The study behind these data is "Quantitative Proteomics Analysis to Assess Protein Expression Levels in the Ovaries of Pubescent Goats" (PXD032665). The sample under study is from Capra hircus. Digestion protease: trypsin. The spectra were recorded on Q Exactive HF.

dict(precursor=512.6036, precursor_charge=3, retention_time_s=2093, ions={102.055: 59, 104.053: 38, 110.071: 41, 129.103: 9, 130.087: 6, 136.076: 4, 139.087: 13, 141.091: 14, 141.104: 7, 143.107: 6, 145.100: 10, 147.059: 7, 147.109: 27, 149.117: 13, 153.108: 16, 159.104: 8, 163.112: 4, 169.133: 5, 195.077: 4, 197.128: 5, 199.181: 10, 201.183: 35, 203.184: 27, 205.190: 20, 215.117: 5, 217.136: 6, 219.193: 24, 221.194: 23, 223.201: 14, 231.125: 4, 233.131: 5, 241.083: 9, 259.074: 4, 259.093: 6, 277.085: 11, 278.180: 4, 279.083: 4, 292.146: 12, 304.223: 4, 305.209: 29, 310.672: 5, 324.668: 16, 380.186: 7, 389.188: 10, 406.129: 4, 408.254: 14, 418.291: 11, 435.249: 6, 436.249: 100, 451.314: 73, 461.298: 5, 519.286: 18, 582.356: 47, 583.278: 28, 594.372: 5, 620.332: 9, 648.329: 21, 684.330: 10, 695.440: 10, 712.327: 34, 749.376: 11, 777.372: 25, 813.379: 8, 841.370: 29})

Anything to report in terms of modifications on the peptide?
Yes, it has an iTRAQ 8-plex tag on the N-terminus, oxidation on M2 and an iTRAQ 8-plex tag on K7.

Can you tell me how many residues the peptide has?
7 residues long.

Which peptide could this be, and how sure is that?
1. (itraq8)-MM(ox)EEIMK(itraq8)	confident, 99%

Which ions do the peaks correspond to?
102.055: Imm-E
104.053: Imm-M
305.209: whole tag
408.254: a1
436.249: b1
451.314: y1
519.286: b2-CH4SO
582.356: y2
648.329: b3-CH4SO
684.330: a3
695.440: y3
712.327: b3
777.372: b4-CH4SO
813.379: a4
841.370: b4